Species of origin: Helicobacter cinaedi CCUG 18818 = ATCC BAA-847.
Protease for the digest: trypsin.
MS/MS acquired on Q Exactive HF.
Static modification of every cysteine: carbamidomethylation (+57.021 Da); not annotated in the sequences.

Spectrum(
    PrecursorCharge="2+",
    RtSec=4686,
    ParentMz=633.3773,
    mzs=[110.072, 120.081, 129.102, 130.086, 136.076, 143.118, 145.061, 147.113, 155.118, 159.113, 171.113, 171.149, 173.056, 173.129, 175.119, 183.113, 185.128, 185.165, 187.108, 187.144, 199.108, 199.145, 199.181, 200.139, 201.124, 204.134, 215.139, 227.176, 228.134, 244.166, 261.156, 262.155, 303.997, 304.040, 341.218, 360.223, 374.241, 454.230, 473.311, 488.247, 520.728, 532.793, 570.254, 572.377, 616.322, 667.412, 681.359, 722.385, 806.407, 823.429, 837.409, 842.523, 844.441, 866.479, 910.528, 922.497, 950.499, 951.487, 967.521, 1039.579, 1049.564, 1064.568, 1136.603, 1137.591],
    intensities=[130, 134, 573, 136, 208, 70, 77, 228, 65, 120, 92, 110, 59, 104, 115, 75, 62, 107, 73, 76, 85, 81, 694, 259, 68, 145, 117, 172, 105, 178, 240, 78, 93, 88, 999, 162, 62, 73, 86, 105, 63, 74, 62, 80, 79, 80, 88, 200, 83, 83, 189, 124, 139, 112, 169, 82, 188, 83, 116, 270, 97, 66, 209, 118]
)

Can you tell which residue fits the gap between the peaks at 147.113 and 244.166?
Spacing 97.053 -> proline (P), residue mass 97.053.

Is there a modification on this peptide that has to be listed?
No.

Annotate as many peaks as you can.
129.10 y1-H2O
130.09 y1-NH3
147.11 y1
199.18 a2
227.18 b2
244.17 y2
341.22 y3
667.41 y6
910.53 y9
1039.58 y10

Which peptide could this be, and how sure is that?
IIEGSVVNIPPK
Certainty: 0.99

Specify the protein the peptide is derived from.
ATP-dependent Clp protease ATP-binding subunit ClpX (clpX, A0AAI8ML48), residues 224 to 235.